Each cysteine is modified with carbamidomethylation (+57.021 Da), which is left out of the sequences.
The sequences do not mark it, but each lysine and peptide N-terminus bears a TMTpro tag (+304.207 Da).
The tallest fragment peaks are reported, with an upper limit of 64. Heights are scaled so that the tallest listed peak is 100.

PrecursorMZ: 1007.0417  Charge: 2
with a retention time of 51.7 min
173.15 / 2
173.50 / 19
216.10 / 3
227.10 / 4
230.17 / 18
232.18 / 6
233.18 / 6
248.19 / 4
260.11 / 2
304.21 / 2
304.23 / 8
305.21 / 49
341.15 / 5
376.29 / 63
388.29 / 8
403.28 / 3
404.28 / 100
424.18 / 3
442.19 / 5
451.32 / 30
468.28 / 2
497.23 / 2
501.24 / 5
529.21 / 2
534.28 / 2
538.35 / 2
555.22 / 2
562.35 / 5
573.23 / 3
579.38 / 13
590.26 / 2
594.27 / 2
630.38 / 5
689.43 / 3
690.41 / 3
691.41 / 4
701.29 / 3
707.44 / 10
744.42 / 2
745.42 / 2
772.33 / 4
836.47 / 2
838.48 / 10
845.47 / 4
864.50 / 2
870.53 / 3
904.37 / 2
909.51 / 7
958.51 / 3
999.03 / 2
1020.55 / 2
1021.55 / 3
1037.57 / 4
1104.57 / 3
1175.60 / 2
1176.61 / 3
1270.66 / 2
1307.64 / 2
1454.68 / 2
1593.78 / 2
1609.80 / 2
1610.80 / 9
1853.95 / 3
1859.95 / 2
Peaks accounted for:
451.32	y1
579.38	y2
707.44	y3
838.48	y4
909.51	y5
1037.57	y6
1609.80	y11
404.28	b1
630.38	b3
744.42	b4
845.47	b5
1104.57	b7
1175.60	b8
562.35	y2-NH3
689.43	y3-H2O
690.41	y3-NH3
1020.55	y6-NH3
376.29	a1
216.10	internal NT
227.10	internal PE
260.11	internal MQ
341.15	internal PEN
442.19	internal PENT
573.23	internal PENTM
701.29	internal PENTMQ
305.21	tag ion
1021.55	y6-NH3 iso1
1176.61	b8 iso1
Peptide call: VPENTMQAMQQK (prob. 0.99)
PTMs: only the fixed ones; Molecular formula: C73[13C]14H147N19[15N]4O26S2; Calculated monoisotopic mass: 2012.0680 Da; Error: +0.4 ppm; Intensity explained: 70%; Bonds covered: 10 of 11; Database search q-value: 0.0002; Neutral mass: 2012.069 Da

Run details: Sample: Rattus norvegicus. Recorded for this sample: material: whole brain. Digestion was done with trypsin. Spectra from Orbitrap Fusion, fragmentation method HCD.